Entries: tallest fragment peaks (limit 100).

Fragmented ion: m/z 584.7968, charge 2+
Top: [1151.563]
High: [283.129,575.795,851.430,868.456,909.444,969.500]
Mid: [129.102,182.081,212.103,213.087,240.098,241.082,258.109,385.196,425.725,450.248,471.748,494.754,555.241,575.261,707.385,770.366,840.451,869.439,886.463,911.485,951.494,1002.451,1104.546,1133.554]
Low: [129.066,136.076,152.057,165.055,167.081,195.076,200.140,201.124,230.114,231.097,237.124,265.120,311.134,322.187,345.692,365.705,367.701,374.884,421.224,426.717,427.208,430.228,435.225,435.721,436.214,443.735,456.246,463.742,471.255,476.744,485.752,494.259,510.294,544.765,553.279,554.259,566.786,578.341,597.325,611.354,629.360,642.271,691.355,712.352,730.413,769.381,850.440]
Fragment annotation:
imm(Y)	136.076
y1	182.081
int AK	200.140
int VT	201.124
a2	230.114
b2-H2O	240.098
b2-NH3	241.082
b2	258.109
y2-H2O	265.120
y2	283.129
b3-H2O	311.134
b7-H2O^2+	385.196
int DSKV	430.228
b8-NH3^2+	435.225
b8^2+	443.735
y8^2+	456.246
b9^2+	494.259
y4	510.294
b5-H2O	554.259
b5-NH3	555.241
p-H2O^2+	575.795
y5	597.325
b6-NH3	642.271
y6	712.352
b7-H2O	769.381
b7-NH3	770.366
y7	840.451
b8-H2O	868.456
b8-NH3	869.439
b8	886.463
y8	911.485
b9-H2O	969.500
ID: QEAKDSKVTY (firm, 99%)
Chemical formula: C50H81N13O19
Calculated monoisotopic mass: 1167.5772 Da
Matched intensity: 47%
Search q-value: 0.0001
Protein's organism: Homo sapiens
Observed mass: 1167.579 Da
Further peaks fit a co-eluting peptide: EESDEKQRF [z=2] - y2 322.187, y3 450.248, y4 578.341, y5 707.385, y7 909.444, b8 1002.451

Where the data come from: In terms of species, the sample is from Homo sapiens. Enzyme field: none; sample not digested. The instrument was Orbitrap Ascend.